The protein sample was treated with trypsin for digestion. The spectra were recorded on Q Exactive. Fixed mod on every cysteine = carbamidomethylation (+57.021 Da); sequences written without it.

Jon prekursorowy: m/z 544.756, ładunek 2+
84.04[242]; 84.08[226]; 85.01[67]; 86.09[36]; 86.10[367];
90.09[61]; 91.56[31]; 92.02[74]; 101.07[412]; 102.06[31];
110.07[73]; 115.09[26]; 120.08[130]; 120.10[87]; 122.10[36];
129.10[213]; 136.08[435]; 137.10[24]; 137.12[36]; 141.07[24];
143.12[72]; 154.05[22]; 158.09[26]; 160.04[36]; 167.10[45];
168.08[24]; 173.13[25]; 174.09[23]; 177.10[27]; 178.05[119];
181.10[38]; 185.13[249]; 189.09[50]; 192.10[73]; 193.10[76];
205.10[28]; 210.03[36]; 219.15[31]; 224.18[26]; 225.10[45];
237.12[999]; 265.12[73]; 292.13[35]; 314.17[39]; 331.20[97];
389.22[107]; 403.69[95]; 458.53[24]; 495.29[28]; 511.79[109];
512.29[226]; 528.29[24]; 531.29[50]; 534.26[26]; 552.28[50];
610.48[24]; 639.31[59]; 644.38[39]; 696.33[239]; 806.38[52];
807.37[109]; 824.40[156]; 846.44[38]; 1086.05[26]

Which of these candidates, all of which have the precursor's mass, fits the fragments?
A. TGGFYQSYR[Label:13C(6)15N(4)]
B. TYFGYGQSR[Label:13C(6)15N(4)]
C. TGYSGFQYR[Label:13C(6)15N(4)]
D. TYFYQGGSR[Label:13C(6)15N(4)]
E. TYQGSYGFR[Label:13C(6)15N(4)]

E; TYQGSYGFR[Label:13C(6)15N(4)]. Matched ions (b and y): 1 for A, 3 for B, 1 for C, 3 for D and 7 for E.

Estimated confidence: 99%
Identified fragments: immonium Q-17 at 84.04, immonium Q at 101.07, immonium F at 120.08, immonium Y at 136.08, internal GF-28 at 177.10, y1 at 185.13, internal GF at 205.10, a2 at 237.12, b2 at 265.12, internal YQ at 292.13, y3 at 389.22, y7-18(2+) at 403.69, y4 at 552.28, y5 at 639.31, y6 at 696.33, y7-18 at 806.38, y7-17 at 807.37, y7 at 824.40